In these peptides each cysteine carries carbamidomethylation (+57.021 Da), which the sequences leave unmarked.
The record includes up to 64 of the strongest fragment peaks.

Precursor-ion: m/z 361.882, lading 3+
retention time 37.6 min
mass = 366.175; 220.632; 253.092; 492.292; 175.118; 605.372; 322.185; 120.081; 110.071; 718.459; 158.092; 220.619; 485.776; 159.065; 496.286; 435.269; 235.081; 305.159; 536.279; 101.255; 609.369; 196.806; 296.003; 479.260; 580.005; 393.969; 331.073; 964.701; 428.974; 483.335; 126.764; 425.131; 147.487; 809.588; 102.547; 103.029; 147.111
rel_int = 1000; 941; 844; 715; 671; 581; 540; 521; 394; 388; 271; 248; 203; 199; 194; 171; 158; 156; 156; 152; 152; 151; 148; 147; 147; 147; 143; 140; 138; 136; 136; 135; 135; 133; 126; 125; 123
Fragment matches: y1 +R 175.118 | y2 +F 322.185 | y3 +L 435.269 | y4 +G 492.292 | y5 +L 605.372 | y6 +I 718.459 | y8^2 +DH 485.776 | b3 +IDH 366.175 | b4 +I 479.260 | y1-17 158.092 | y2-17 305.159 | DH internal 253.092 | imm(H) 110.071 | imm(F) 120.081
Proposed sequence: IDHILGLFR
ID confidence: very high
Theoretical neutral mass: 1082.6237 Da; Explained intensity: 61%; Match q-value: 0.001

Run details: Recorded for this sample: organism: Homo sapiens; material: ancient dental calculus; protein fraction: insoluble (GuHCl). The proteins had been digested by trypsin.